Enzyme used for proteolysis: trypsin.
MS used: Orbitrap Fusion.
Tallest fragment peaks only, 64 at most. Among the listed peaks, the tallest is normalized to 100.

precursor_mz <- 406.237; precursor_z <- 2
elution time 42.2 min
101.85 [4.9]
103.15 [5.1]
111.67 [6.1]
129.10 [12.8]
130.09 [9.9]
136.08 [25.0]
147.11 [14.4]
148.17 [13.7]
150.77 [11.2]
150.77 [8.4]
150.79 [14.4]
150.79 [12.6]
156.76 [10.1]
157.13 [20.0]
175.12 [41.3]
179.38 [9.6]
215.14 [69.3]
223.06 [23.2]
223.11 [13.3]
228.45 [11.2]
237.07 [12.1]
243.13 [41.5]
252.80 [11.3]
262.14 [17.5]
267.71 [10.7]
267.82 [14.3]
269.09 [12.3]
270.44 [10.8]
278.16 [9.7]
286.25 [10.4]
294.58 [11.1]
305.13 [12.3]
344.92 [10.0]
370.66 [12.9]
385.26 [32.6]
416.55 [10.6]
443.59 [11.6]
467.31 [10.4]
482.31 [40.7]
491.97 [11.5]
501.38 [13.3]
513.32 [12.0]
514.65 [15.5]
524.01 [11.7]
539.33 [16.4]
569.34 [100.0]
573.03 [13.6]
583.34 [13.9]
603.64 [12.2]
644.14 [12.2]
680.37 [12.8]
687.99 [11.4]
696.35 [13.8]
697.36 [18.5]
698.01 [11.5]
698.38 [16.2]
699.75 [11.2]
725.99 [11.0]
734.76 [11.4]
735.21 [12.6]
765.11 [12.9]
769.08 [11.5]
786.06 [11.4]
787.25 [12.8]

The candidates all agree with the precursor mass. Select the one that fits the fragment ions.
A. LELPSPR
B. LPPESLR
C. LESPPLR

C (LESPPLR).

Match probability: 99%
Marked peaks: 175.12 = y1, 215.14 = a2, 243.13 = b2, 385.26 = y3, 482.31 = y4, 569.34 = y5, 680.37 = y6-H2O, 698.38 = y6